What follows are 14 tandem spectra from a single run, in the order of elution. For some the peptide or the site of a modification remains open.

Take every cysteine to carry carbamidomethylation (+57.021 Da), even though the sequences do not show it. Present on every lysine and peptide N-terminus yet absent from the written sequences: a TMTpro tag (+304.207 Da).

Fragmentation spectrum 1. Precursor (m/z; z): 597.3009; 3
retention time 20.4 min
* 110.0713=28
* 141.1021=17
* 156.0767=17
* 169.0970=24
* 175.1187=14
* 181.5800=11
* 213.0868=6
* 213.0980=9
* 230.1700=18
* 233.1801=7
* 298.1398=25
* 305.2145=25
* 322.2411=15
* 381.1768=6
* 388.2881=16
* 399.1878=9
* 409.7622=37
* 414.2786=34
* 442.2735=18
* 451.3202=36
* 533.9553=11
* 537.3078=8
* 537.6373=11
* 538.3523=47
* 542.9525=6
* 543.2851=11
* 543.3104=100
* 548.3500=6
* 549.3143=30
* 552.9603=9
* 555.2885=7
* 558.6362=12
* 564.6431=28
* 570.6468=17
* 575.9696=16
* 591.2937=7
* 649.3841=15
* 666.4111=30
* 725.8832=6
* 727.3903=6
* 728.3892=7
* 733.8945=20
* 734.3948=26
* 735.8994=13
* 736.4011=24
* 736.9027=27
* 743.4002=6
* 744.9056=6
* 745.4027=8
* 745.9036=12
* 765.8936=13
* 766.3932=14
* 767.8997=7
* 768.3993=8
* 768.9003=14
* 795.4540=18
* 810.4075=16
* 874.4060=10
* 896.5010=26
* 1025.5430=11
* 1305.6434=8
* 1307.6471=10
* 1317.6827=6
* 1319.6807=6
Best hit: HM[+15.9949]SES[+79.9663]PNRK
Confidence in the match: 60%
Alternative assignments: HM[+15.9949]S[+79.9663]ESPNRK - 25%
Positional isomers that this scan does not fully resolve.
Fragment ions (first sequence): y1 (451.3202), y4++ (409.7622), b1 (442.2735), b5-H3PO4 (874.4060), a1 (414.2786), prec-H3PO4+++ (564.6431), prec-CH4SO+++ (575.9696), prec-H2O+++ (591.2937), imm H (110.0713), whole tag (305.2145)

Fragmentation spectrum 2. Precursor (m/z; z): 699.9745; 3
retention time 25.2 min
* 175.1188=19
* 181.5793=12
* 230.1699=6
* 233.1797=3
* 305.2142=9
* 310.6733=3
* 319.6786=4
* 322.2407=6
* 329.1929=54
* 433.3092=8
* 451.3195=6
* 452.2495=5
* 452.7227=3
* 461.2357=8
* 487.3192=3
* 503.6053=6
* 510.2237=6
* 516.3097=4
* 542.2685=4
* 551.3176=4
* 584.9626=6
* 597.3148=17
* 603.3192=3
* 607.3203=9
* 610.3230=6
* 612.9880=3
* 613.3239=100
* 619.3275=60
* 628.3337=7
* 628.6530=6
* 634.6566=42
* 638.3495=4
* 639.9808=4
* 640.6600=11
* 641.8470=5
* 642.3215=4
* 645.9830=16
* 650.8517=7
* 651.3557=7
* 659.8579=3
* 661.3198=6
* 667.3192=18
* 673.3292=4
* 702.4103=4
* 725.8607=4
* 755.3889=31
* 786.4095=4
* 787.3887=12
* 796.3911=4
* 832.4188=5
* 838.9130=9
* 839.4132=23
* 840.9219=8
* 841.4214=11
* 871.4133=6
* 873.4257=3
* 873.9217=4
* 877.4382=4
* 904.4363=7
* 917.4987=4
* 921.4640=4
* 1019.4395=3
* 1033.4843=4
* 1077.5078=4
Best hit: M[+15.9949]VSQSQPGS[+79.9663]RSGS[+79.9663]PGR
Confidence in the match: 65%
Alternative assignments: M[+15.9949]VSQSQPGS[+79.9663]RS[+79.9663]GSPGR - 10%; M[+15.9949]VSQSQPGSRS[+79.9663]GS[+79.9663]PGR - 5%; M[+15.9949]VSQS[+79.9663]QPGSRSGS[+79.9663]PGR - 5%
Positional isomers that this scan does not fully resolve.
Fragment ions (first sequence): y1 (175.1188), y3 (329.1929), b1 (452.2495), b2 (551.3176), b3 (638.3495), y6-H3PO4 (542.2685), y10-H3PO4 (1019.4395), y10-H3PO4++ (510.2237), b2-CH4SO (487.3192), b4-CH4SO (702.4103), b6-CH4SO (917.4987), prec-H3PO4+++ (667.3192), whole tag (305.2142)

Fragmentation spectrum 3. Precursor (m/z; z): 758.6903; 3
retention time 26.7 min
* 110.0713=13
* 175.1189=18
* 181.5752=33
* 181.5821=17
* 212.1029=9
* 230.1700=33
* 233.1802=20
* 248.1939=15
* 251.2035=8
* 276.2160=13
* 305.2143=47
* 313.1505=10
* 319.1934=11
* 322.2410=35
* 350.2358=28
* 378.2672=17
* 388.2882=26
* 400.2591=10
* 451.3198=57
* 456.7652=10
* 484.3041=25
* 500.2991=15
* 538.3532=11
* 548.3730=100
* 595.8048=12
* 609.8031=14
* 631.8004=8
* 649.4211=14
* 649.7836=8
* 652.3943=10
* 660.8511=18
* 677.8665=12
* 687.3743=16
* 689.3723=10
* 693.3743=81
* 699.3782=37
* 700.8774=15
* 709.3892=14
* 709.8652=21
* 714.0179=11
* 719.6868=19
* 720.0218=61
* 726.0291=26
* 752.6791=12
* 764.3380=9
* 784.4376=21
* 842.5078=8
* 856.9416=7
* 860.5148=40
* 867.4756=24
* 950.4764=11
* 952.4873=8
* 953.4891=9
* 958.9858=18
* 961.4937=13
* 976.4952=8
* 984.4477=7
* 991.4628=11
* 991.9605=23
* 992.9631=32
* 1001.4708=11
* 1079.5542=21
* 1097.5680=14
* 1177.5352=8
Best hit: RRSSCS[+79.9663]S[+79.9663]EPNTPK
Confidence in the match: 50%
Alternative assignments: RRS[+79.9663]S[+79.9663]CSSEPNTPK - 10%; RRSS[+79.9663]CSS[+79.9663]EPNTPK - 10%; RRS[+79.9663]SCSS[+79.9663]EPNTPK - 5%
Positional isomers that this scan does not fully resolve.
Fragment ions (first sequence): y1 (451.3198), y2 (548.3730), y3 (649.4211), y5 (860.5148), y5-H2O (842.5078), b10-H3PO4++ (764.3380), prec-H3PO4+++ (726.0291), prec-H2O+++ (752.6791), internal PNT (313.1505), whole tag (305.2143)

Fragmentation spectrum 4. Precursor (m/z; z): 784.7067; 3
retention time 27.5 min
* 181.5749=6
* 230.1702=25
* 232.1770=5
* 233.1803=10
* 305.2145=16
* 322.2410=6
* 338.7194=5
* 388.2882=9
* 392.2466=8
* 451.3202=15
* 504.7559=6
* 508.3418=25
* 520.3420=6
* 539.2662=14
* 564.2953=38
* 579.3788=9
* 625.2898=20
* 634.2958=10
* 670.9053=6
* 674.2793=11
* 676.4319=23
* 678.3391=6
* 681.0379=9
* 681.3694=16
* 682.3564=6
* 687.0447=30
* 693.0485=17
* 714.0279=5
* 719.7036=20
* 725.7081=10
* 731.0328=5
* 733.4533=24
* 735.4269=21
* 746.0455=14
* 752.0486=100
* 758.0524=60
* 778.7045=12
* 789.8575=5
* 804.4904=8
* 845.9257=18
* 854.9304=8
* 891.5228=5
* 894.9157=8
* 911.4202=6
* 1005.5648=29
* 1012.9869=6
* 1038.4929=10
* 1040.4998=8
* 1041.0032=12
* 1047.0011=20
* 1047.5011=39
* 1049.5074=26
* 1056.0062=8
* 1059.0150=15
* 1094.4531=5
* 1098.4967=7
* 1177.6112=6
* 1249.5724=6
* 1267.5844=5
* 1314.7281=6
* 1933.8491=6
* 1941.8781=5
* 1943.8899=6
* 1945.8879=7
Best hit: SGDGGSSRS[+79.9663]GDGGSAGPAGK
Confidence in the match: 85%
Alternative assignments: SGDGGS[+79.9663]SRSGDGGSAGPAGK - 5%; SGDGGSS[+79.9663]RSGDGGSAGPAGK - 5%
Positional isomers that this scan does not fully resolve.
Fragment ions (first sequence): y1 (451.3202), y2 (508.3418), y3 (579.3788), y4 (676.4319), y4++ (338.7194), y5 (733.4533), y6 (804.4904), y7 (891.5228), y9 (1005.5648), y11 (1177.6112), y17++ (894.9157), b1 (392.2466), b3 (564.2953), b5 (678.3391), b8++ (504.7559), b11++ (674.2793), y17-H3PO4++ (845.9257), b9-H3PO4++ (539.2662), b11-H3PO4 (1249.5724), b11-H3PO4++ (625.2898), b16-H3PO4++ (789.8575), prec-H3PO4+++ (752.0486), prec-H2O+++ (778.7045), whole tag (305.2145)

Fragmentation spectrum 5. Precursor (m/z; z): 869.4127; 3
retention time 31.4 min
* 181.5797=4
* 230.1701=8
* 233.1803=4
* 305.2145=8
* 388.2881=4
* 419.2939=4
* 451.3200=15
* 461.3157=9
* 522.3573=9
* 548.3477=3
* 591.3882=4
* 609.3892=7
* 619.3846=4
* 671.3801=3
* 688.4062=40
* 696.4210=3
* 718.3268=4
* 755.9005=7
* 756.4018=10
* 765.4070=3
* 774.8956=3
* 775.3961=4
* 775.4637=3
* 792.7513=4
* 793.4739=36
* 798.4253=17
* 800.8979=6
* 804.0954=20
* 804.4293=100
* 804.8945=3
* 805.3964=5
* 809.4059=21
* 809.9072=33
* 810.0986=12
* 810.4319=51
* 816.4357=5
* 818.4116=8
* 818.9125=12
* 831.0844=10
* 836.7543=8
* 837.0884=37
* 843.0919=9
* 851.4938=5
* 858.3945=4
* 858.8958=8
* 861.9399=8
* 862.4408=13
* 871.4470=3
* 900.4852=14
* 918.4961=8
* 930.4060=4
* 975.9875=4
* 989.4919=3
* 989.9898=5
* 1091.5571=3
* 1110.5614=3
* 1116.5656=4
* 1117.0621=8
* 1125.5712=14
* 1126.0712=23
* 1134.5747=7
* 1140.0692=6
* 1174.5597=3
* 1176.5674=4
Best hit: RSAS[+79.9663]PDYNRTNS[+79.9663]PSSAK
Confidence in the match: 98%
Fragment ions: y1 (451.3200), y2 (522.3573), y3 (609.3892), y4 (696.4210), y5 (793.4739), y11++ (804.8945), b1 (461.3157), b2 (548.3477), b3 (619.3846), y5-H2O (775.4637), y11-H3PO4++ (755.9005), y13-H3PO4++ (861.9399), b4-H3PO4 (688.4062), b6-H3PO4 (900.4852), b11-H3PO4++ (774.8956), b12-H3PO4++ (858.3945), a3 (591.3882), prec-H3PO4+++ (836.7543), whole tag (305.2145), y11-H3PO4++ iso1 (756.4018), b11-H3PO4++ iso1 (775.3961), y11++ iso1 (805.3964), b12-H3PO4++ iso1 (858.8958), y13-H3PO4++ iso1 (862.4408)

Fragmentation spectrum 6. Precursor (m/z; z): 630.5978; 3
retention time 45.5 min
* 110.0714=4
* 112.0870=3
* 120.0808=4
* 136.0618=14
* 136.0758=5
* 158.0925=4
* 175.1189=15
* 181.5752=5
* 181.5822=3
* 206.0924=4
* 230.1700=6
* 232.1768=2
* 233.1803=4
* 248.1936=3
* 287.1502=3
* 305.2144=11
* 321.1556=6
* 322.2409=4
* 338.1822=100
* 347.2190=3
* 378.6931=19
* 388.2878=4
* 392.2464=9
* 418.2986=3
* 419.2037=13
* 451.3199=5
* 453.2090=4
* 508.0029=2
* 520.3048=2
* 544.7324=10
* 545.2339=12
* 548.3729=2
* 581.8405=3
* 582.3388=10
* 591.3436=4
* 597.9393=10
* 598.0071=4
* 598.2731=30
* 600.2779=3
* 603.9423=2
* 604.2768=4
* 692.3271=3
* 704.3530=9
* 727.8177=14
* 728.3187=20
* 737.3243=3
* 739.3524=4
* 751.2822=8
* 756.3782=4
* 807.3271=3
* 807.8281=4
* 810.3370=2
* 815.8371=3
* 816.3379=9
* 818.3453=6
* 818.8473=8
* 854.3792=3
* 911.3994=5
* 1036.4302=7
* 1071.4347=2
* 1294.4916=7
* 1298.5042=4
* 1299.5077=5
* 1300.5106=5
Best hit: SQS[+79.9663]DCGDFRDYR
Confidence in the match: 98%
Fragment ions: y1 (175.1189), y2 (338.1822), y3 (453.2090), y5 (756.3782), y5++ (378.6931), y8++ (544.7324), b1 (392.2464), b2 (520.3048), y1-NH3 (158.0925), y2-NH3 (321.1556), y5-NH3 (739.3524), y6-NH3 (854.3792), y7-NH3 (911.3994), y8-NH3 (1071.4347), b4-H3PO4 (704.3530), b7-H3PO4 (1036.4302), b10-H3PO4++ (727.8177), prec-H3PO4+++ (597.9393), internal DFR (419.2037), imm R-NH3 (112.0870), imm F (120.0808), imm Y (136.0758), whole tag (305.2144), y8++ iso1 (545.2339), b10-H3PO4++ iso1 (728.3187)

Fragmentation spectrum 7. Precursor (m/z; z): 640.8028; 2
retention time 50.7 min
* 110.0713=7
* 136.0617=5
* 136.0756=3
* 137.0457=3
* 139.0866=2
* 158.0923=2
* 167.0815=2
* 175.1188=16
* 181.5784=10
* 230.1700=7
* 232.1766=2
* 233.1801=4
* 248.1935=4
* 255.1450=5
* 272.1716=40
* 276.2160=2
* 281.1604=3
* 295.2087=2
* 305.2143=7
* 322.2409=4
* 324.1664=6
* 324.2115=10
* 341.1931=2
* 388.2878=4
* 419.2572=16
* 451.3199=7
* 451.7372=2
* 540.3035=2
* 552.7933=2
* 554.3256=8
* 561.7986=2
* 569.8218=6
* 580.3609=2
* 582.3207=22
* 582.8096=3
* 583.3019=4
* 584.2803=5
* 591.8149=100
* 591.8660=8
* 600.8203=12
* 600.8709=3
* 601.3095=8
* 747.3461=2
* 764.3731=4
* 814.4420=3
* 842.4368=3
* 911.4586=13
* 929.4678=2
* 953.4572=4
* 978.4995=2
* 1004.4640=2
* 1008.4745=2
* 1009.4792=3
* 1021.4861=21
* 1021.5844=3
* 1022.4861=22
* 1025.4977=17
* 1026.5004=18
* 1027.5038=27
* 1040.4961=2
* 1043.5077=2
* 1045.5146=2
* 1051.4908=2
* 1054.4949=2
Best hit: NYPYS[+79.9663]PR
Confidence in the match: 99%
Fragment ions: y1 (175.1188), y2 (272.1716), b1 (419.2572), b2 (582.3207), b4 (842.4368), y1-NH3 (158.0923), y2-NH3 (255.1450), y3-H3PO4 (341.1931), y5-H3PO4 (601.3095), y6-H3PO4 (764.3731), b5-H3PO4 (911.4586), a2 (554.3256), a4 (814.4420), prec-H3PO4++ (591.8149), imm Y (136.0756), whole tag (305.2143)

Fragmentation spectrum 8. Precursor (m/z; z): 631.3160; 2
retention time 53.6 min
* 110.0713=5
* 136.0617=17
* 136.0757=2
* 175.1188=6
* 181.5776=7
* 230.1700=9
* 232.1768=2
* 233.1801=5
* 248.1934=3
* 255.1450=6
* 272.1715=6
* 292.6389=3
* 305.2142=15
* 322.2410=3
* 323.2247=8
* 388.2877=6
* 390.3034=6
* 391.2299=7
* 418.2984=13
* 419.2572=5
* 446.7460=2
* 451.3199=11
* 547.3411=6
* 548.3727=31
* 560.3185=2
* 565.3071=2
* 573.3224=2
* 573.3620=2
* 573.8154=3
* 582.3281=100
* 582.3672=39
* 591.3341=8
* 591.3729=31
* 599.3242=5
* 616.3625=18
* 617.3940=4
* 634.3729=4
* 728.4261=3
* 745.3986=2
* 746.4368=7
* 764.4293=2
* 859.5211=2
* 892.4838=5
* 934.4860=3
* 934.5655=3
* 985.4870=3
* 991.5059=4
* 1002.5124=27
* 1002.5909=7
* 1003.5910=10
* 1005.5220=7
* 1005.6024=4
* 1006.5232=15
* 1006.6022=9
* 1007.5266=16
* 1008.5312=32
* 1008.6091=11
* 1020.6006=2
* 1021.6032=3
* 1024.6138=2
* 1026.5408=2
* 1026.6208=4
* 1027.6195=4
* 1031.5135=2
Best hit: NYLS[+79.9663]QPR
Confidence in the match: 99%
Fragment ions: y1 (175.1188), y2 (272.1715), b1 (419.2572), b2 (582.3281), y2-NH3 (255.1450), y6-H3PO4 (745.3986), b4-H3PO4 (764.4293), b5-H3PO4 (892.4838), imm Y (136.0757), whole tag (305.2142)

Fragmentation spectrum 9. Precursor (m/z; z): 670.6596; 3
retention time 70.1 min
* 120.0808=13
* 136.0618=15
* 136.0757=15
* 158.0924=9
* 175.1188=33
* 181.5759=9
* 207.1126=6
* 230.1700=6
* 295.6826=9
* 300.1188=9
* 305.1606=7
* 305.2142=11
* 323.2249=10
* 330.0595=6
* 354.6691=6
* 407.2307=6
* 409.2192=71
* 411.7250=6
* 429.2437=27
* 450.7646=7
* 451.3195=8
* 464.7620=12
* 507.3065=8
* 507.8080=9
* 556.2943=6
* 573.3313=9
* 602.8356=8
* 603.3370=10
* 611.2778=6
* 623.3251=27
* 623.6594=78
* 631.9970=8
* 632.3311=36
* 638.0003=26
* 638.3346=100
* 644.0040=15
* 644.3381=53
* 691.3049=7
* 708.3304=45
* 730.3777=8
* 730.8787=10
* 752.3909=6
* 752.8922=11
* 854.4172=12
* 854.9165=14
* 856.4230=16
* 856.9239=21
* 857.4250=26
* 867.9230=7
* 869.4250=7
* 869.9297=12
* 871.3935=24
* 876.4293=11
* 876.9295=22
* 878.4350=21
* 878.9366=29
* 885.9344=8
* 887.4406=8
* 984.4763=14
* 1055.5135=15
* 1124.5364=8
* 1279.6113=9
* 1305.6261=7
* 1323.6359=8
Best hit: ERPTS[+79.9663]AIYPSDSFR
Confidence in the match: 95%
Alternative assignments: ERPT[+79.9663]SAIYPSDSFR - 5%
Positional isomers that this scan does not fully resolve.
Fragment ions (first sequence): y1 (175.1188), y3 (409.2192), y5 (611.2778), y6 (708.3304), y6++ (354.6691), y7 (871.3935), y8 (984.4763), y9 (1055.5135), b2++ (295.6826), y1-NH3 (158.0924), y2-NH3 (305.1606), y6-NH3 (691.3049), y10-H3PO4 (1124.5364), b2-NH3 (573.3313), b5-H3PO4++ (429.2437), b6-H3PO4++ (464.7620), b8-H3PO4++ (602.8356), b11-H3PO4++ (752.3909), prec-H3PO4+++ (638.0003), internal PSD (300.1188), imm F (120.0808), imm Y (136.0757), whole tag (305.2142), b8-H3PO4++ iso1 (603.3370), b11-H3PO4++ iso1 (752.8922)

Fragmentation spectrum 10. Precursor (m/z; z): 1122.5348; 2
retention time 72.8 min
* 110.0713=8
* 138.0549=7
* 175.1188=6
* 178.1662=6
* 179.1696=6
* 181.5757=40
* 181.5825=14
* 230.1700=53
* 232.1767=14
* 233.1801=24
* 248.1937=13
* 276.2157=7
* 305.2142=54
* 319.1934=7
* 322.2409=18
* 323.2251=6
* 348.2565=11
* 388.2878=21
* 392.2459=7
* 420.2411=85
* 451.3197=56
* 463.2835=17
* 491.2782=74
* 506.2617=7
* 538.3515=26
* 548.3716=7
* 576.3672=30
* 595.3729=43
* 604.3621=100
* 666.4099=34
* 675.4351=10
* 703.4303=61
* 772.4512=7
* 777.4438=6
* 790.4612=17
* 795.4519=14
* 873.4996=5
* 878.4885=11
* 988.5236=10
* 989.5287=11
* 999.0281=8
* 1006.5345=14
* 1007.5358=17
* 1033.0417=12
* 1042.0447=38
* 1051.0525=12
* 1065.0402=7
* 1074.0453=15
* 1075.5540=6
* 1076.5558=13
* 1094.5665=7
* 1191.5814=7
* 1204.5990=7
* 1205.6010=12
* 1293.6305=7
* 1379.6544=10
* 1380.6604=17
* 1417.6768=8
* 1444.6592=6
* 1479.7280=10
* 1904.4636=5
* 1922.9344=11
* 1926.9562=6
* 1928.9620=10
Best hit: DALVSTDS[+79.9663]EM[+15.9949]EAGSK
Confidence in the match: 98%
Fragment ions: y1 (451.3197), y2 (538.3515), y3 (595.3729), y4 (666.4099), y5 (795.4519), b1 (420.2411), b2 (491.2782), b3 (604.3621), b4 (703.4303), b5 (790.4612), b7 (1006.5345), y5-H2O (777.4438), y6-CH4SO (878.4885), y7-CH4SO (1007.5358), b5-H2O (772.4512), b6-H2O (873.4996), b7-H2O (988.5236), b8-H3PO4 (1075.5540), b9-H3PO4 (1204.5990), a1 (392.2459), a2 (463.2835), a3 (576.3672), a4 (675.4351), whole tag (305.2142), b7-H2O iso1 (989.5287)

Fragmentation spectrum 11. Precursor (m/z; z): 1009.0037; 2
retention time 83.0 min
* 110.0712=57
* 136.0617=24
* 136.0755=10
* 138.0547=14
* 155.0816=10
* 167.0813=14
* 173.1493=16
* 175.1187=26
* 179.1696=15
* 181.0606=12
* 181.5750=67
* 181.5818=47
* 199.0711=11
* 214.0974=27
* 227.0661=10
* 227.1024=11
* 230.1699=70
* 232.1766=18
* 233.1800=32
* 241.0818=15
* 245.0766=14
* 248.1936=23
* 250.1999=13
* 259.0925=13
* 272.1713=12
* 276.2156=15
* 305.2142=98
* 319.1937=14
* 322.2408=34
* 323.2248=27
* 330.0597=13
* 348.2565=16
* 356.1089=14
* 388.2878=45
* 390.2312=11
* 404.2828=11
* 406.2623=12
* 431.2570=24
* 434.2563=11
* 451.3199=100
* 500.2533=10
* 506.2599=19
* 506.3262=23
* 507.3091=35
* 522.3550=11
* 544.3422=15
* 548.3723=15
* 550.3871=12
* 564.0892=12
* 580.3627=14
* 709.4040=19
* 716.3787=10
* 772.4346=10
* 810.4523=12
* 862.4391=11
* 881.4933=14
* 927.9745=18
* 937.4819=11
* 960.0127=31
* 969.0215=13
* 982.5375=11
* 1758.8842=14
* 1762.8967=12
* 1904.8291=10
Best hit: GS[+79.9663]ITEYTATEEK
Confidence in the match: 95%
Fragment ions: y1 (451.3199), y2 (580.3627), y3 (709.4040), y4 (810.4523), y5 (881.4933), y6 (982.5375), b2-H3PO4 (431.2570), b3-H3PO4 (544.3422), prec-H3PO4++ (960.0127), imm Y (136.0755), whole tag (305.2142)

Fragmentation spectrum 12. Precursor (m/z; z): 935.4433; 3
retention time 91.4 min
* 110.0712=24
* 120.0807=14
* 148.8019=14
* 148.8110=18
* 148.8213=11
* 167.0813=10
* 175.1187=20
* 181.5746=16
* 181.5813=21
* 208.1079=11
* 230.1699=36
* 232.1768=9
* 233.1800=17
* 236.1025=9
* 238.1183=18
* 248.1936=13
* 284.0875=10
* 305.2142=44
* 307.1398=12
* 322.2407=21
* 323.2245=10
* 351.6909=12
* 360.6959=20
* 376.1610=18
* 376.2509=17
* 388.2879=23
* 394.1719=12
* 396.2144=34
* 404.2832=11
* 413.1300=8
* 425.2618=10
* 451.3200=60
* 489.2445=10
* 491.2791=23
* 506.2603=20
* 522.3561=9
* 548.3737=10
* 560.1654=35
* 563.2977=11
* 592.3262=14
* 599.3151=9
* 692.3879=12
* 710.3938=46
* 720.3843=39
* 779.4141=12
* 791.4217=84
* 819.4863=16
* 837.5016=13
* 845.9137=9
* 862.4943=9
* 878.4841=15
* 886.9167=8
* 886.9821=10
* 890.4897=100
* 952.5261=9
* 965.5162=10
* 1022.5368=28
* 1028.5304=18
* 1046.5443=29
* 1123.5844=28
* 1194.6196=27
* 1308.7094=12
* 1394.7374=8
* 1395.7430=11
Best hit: ADTQAVSS[+79.9663]PASLATGSVS[+79.9663]PSTHLR
Confidence in the match: 80%
Alternative assignments: ADTQAVS[+79.9663]SPASLATGSVS[+79.9663]PSTHLR - 15%
Positional isomers that this scan does not fully resolve.
Fragment ions (first sequence): y1 (175.1187), y3 (425.2618), y6 (710.3938), b1 (376.2509), b2 (491.2791), b3 (592.3262), b4 (720.3843), b5 (791.4217), b6 (890.4897), y6-H2O (692.3879), y7-H3PO4 (779.4141), y8-H3PO4 (878.4841), y9-H3PO4 (965.5162), y10-H3PO4 (1022.5368), y11-H3PO4 (1123.5844), y12-H3PO4 (1194.6196), y14-H3PO4 (1394.7374), b8-H3PO4 (1046.5443), a6 (862.4943), imm H (110.0712), whole tag (305.2142), y14-H3PO4 iso1 (1395.7430)

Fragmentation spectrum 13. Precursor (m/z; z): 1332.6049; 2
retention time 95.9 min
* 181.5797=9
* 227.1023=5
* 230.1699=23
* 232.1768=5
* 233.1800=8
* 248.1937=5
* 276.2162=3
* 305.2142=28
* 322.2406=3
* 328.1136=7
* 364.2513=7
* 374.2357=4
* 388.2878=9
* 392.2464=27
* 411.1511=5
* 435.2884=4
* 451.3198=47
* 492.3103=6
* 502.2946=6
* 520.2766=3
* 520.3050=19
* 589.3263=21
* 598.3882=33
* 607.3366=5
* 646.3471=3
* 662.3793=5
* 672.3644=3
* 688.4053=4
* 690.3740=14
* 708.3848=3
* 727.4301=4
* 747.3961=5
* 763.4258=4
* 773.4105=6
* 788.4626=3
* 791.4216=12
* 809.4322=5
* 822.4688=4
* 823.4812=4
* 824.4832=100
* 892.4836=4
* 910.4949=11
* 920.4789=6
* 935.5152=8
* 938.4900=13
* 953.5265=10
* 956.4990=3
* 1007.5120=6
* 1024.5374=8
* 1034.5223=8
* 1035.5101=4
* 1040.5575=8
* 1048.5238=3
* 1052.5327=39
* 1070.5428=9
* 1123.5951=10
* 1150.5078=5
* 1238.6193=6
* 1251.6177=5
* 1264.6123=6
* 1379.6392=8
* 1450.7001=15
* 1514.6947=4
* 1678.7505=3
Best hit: SQSTT[+79.9663]FNPDDM[+15.9949]SEPEFK
Confidence in the match: 90%
Alternative assignments: SQST[+79.9663]TFNPDDM[+15.9949]SEPEFK - 5%
Positional isomers that this scan does not fully resolve.
Fragment ions (first sequence): y1 (451.3198), y2 (598.3882), y3 (727.4301), y4 (824.4832), y5 (953.5265), y6 (1040.5575), y10 (1514.6947), b1 (392.2464), b2 (520.3050), b3 (607.3366), b4 (708.3848), b7 (1150.5078), y5-H2O (935.5152), y7-CH4SO (1123.5951), y8-CH4SO (1238.6193), y10-CH4SO (1450.7001), b2-H2O (502.2946), b3-H2O (589.3263), b4-H2O (690.3740), b5-H3PO4 (791.4216), b6-H3PO4 (938.4900), b7-H3PO4 (1052.5327), b9-H3PO4 (1264.6123), b10-H3PO4 (1379.6392), a1 (364.2513), a2 (492.3103), internal EP (227.1023), internal PDD (328.1136), whole tag (305.2142)

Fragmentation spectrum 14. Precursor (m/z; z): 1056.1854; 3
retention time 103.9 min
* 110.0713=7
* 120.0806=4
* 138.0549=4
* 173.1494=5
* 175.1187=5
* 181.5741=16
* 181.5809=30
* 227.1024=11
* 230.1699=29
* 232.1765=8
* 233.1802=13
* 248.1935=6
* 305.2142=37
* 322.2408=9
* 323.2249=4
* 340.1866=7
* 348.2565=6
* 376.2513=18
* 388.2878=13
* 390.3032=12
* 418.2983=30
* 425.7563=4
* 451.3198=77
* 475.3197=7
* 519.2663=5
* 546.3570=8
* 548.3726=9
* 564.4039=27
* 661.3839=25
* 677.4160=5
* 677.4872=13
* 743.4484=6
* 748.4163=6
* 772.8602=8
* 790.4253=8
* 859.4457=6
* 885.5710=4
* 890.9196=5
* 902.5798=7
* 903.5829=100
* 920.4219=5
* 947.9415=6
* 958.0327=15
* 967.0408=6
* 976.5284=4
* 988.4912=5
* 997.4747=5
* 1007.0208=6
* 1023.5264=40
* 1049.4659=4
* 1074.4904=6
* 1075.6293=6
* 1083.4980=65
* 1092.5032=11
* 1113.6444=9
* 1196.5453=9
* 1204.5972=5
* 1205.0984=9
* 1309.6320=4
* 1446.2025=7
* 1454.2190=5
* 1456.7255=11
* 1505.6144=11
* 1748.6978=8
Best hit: LGADES[+79.9663]EEEGRSFSNVGDPEIIK
Confidence in the match: 90%
Fragment ions: y1 (451.3198), y2 (564.4039), y3 (677.4872), y5 (903.5829), y7 (1075.6293), y15++ (976.5284), b1 (418.2983), b2 (475.3197), b3 (546.3570), b4 (661.3839), b5 (790.4253), y5-H2O (885.5710), y19-H3PO4++ (1204.5972), b6-H3PO4 (859.4457), b7-H3PO4 (988.4912), b14-H3PO4++ (890.9196), b15-H3PO4++ (947.9415), b16-H3PO4++ (997.4747), b18-H3PO4++ (1083.4980), b20-H3PO4++ (1196.5453), b22-H3PO4++ (1309.6320), a1 (390.3032), prec-H3PO4+++ (1023.5264), internal PE (227.1024), internal PEI (340.1866), imm F (120.0806), whole tag (305.2142), y19-H3PO4++ iso1 (1205.0984)

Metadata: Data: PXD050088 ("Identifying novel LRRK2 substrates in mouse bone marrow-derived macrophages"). Source species: Mus musculus. Recorded for this sample: material: bone marrow-derived macrophages. The proteins had been digested by trypsin. Data were collected with HCD fragmentation on Orbitrap Eclipse.